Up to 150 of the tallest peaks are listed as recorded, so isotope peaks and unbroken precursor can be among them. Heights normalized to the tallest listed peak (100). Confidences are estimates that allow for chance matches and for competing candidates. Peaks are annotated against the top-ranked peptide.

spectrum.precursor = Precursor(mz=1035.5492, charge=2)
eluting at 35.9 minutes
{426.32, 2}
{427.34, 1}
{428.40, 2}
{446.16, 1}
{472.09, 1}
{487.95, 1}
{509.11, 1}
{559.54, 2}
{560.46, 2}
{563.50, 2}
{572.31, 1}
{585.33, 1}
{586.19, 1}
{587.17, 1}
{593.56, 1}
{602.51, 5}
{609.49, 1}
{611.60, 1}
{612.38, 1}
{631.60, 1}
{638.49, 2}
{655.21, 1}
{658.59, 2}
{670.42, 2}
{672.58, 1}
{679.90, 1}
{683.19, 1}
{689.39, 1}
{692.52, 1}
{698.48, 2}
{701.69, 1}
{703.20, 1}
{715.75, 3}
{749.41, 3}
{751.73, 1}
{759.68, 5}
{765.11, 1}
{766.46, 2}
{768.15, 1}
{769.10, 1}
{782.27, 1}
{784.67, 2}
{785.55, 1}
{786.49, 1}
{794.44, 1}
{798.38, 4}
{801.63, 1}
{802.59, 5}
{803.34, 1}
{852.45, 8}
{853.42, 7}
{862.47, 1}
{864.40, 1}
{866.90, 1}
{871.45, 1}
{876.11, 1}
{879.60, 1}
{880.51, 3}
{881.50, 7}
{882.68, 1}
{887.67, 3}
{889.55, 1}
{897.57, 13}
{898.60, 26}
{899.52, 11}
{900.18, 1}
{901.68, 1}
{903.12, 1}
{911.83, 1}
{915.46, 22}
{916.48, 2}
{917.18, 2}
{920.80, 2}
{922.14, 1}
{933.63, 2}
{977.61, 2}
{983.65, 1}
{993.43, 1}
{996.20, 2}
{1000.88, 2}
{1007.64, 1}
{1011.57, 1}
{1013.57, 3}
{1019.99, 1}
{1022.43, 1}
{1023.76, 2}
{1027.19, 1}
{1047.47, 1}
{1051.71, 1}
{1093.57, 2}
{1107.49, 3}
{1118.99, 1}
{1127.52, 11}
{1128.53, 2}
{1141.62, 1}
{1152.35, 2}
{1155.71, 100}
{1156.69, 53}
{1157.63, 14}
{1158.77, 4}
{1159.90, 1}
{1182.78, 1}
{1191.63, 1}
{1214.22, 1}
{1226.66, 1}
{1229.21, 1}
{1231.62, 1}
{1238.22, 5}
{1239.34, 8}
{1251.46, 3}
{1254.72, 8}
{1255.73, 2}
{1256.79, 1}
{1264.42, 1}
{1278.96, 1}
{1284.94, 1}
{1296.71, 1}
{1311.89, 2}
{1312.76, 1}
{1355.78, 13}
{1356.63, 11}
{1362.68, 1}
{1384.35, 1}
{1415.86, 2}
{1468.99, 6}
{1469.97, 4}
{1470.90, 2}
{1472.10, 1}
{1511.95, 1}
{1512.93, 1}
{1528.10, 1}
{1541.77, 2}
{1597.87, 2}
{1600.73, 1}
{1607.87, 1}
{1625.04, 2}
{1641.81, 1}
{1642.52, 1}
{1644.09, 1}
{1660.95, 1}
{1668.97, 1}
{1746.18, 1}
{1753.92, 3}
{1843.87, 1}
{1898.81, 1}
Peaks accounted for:
- y5, 559.54
- y7, 759.68
- y11, 1155.71
- y12, 1254.72
- y13, 1355.78
- y14, 1468.99
- b5, 602.51
- b8, 915.46
- b16, 1753.92
- b6-NH3, 698.48
- b7-H2O, 798.38
- b8-H2O, 897.57
- b8-NH3, 898.60
- a8, 887.67
- b8-NH3 isotope, 899.52
- b8 isotope, 916.48
- y11 isotope, 1156.69
- y12 isotope, 1255.73
- y13 isotope, 1356.63
- y14 isotope, 1469.97
Best candidate: INNMEITVPEGITVLEAAR
Reliability: 0.99
Alternative assignments: nothing close
Chemical formula: C89H152N24O30S
Mass error: +0.6 ppm
Matched intensity: 58%
Cleavages seen: 7 of 18
Measured neutral mass: 2069.084 Da

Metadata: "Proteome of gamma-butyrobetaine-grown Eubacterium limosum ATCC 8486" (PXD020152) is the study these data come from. In terms of species, the sample is from Eubacterium limosum. The sample: strain: ATCC 8486; genome: CP019962.1; material: cells; treatment: gamma-butyrobetaine as growth substrate; dose: 50 mM; medium: defined anaerobic low salt medium. Enzymatic digestion was performed using trypsin. The instrument was Orbitrap Fusion. Expect fragment mass errors of up to 0.5 m/z.